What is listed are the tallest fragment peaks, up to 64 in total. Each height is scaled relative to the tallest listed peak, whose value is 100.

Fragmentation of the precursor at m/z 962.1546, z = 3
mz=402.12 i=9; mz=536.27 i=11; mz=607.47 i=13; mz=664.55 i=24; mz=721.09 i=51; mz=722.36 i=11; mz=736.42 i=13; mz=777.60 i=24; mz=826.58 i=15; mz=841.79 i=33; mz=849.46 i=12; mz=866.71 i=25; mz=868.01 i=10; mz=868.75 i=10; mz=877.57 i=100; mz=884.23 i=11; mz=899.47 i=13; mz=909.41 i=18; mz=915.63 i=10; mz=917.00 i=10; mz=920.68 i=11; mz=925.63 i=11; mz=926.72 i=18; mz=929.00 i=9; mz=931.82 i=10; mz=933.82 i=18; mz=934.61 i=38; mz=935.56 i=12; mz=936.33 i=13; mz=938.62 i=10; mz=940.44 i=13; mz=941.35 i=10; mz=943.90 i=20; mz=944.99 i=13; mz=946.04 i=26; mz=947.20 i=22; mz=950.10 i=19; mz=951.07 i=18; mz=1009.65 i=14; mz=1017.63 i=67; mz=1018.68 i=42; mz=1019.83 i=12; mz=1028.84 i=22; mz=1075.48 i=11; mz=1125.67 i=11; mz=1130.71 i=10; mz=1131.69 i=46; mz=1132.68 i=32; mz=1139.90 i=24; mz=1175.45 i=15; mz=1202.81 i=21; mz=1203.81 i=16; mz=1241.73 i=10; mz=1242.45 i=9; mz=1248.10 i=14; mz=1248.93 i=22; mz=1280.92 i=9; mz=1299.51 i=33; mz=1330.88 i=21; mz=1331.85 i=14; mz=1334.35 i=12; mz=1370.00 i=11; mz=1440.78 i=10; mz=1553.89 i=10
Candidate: DQTPGK[Carboxymethyl]GTLEDQIIQANPALEAFGNAK
Match probability: 50%
Not ruled out: other (confidence 50%)
Measured neutral mass: 2883.442 Da
Fragment annotation: 536.27 y5, 607.47 y6, 722.36 y14²⁺, 736.42 y7, 841.79 b15²⁺ or y24-H2O³⁺, 849.46 y8, 868.75 b16-H2O²⁺, 877.57 b16²⁺, 920.68 y9, 925.63 b17-H2O²⁺, 934.61 b17²⁺, 938.62 b9-H2O, 1009.65 b19-H2O²⁺, 1017.63 y10, 1075.48 b20²⁺, 1130.71 b21-H2O²⁺, 1131.69 y11, 1132.68 y11 isotope, 1139.90 b21²⁺, 1175.45 b22²⁺, 1202.81 y12, 1203.81 y12 isotope, 1248.93 b23²⁺, 1330.88 y13, 1331.85 y13 isotope, 1334.35 b25²⁺, 1370.00 b26²⁺

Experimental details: The origin of the sample is Mus musculus. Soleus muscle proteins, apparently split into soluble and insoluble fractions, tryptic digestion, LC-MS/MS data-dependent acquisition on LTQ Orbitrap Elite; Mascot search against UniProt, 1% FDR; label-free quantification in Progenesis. Proteolytic enzyme: trypsin. The peptide ions were fragmented by CID; the mass spectrometer was LTQ Orbitrap Elite. Fragments were measured at unit resolution, so match them within 0.5 m/z.